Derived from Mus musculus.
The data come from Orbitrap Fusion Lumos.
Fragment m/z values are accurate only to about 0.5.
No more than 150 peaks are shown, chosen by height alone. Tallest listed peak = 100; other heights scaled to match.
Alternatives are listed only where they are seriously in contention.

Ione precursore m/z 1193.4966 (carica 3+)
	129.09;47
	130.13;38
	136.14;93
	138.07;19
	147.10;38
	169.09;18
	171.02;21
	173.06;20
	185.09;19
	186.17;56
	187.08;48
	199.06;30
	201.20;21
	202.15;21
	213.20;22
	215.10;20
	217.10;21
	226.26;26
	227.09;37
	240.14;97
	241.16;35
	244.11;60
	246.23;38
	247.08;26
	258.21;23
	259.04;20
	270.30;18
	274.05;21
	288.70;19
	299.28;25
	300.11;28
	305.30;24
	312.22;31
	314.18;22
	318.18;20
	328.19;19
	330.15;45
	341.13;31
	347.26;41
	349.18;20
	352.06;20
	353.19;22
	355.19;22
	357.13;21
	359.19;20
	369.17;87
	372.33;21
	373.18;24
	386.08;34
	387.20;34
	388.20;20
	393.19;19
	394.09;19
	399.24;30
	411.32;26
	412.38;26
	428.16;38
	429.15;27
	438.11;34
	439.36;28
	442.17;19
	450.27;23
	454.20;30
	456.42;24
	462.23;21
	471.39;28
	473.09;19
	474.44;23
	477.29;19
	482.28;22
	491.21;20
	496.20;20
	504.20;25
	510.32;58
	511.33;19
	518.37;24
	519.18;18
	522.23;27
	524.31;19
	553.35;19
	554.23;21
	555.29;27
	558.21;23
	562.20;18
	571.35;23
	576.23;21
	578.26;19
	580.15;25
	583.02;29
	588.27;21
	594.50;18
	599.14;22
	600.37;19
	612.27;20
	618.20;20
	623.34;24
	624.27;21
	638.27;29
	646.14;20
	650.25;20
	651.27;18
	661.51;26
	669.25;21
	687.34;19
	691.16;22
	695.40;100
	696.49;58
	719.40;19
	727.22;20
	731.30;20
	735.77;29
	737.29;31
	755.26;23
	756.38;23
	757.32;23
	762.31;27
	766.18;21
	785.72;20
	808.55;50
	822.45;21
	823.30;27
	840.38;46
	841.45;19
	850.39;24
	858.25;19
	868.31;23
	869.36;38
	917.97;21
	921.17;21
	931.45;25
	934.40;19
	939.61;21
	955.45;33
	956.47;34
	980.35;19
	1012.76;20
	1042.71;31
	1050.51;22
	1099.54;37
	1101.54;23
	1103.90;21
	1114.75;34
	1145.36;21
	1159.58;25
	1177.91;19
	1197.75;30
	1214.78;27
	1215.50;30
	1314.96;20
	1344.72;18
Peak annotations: -
Peptide matches: unidentified
Observed mass: 3577.468 Da